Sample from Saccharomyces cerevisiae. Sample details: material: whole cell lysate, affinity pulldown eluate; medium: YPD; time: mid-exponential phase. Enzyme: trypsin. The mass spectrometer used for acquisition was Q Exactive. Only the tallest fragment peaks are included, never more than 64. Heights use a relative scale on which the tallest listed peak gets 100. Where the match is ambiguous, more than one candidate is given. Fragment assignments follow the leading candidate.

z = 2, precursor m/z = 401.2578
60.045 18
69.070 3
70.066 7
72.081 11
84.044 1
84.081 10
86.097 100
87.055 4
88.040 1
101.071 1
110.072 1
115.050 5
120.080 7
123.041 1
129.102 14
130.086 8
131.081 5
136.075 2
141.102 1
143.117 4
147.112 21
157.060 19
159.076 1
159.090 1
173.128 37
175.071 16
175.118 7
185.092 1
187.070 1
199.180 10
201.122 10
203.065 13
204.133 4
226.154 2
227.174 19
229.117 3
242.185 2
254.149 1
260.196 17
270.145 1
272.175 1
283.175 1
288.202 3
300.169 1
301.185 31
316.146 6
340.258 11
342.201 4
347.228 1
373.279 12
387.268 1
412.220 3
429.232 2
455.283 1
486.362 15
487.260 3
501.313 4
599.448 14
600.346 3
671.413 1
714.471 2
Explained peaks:
y1	147.11
y2	260.20
y3	373.28
y4	486.36
y5	599.45
y6	714.47
b2	203.07
b3	316.15
b4	429.23
y1-H2O	129.10
y1-NH3	130.09
y2-H2O	242.19
a1	60.05
a2	175.07
IL-CO internal	199.18
DI-CO internal	201.12
IL internal	227.17
DI internal	229.12
ILL internal	340.26
DIL internal	342.20
DILL internal	455.28
imm. K-NH3	84.08
imm. L/I	86.10
imm. D	88.04
First choice: SDILLIK
Confidence: fairly confident, 85%
Other contenders: SDIIILK (doubtful, 15%)
Molecular formula: C37H68N8O11
Monoisotopic mass: 800.5008 Da
Backbone bonds with an ion: 6 of 6